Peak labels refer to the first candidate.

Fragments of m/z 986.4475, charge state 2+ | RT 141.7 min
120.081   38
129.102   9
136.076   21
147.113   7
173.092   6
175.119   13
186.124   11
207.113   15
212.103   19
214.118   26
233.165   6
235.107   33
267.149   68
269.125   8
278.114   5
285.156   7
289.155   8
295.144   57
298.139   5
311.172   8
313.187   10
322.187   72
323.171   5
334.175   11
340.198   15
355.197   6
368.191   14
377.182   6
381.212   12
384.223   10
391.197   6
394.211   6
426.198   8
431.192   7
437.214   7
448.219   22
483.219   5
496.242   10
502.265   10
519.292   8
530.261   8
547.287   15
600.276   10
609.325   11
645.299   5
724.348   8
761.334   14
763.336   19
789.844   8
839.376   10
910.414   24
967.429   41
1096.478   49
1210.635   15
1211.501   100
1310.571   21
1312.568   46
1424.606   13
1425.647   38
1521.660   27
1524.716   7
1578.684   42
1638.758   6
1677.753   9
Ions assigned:
| m/z | ion |
|---|---|
| 120.081 | Imm-F |
| 136.076 | Imm-Y |
| 175.119 | y(1) |
| 186.124 | internal-NV-CO |
| 212.103 | internal-PN |
| 214.118 | internal-NV |
| 267.149 | a(2) |
| 269.125 | internal-GPN |
| 295.144 | b(2) |
| 311.172 | internal-PNV |
| 322.187 | y(2) |
| 368.191 | internal-VGPN |
| 394.211 | b(3) |
| 426.198 | internal-PNVD |
| 437.214 | y(3) |
| 600.276 | y(4) |
| 645.299 | b(6)-NH3 |
| 761.334 | y(12)++ |
| 763.336 | y(5) |
| 789.844 | y(13)++ |
| 839.376 | y(14)++ |
| 910.414 | y(6) |
| 967.429 | y(7) |
| 1096.478 | y(8) |
| 1211.501 | y(9) |
| 1310.571 | y(10) |
| 1424.606 | y(11) |
| 1521.660 | y(12) |
| 1578.684 | y(13) |
| 1677.753 | y(14) |
Best hit: FFVGPNVDEGFYYDFR, probability 99%
Formula: C96H122N20O26 | Precursor error: -1.8 ppm | Bond coverage: 14 of 15 | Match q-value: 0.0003 | Observed mass: 1970.880 Da

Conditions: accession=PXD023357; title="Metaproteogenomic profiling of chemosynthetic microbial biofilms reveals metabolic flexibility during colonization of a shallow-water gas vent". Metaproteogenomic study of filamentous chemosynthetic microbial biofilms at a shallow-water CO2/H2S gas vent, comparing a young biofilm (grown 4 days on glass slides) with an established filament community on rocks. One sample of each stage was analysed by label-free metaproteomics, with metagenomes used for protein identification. Sample conditions: organism: microbial mat metagenome (Epsilon- and Gammaproteobacteria); material: filamentous microbial biofilm; setting: shallow-water marine gas vent, about 3 m depth; extract: total protein, Laemmli buffer and urea, in-gel trypsin digest; method: label-free nanoLC-MS/MS, C18, Q Exactive HF, data-dependent acquisition. Peptides were produced with trypsin as the protease.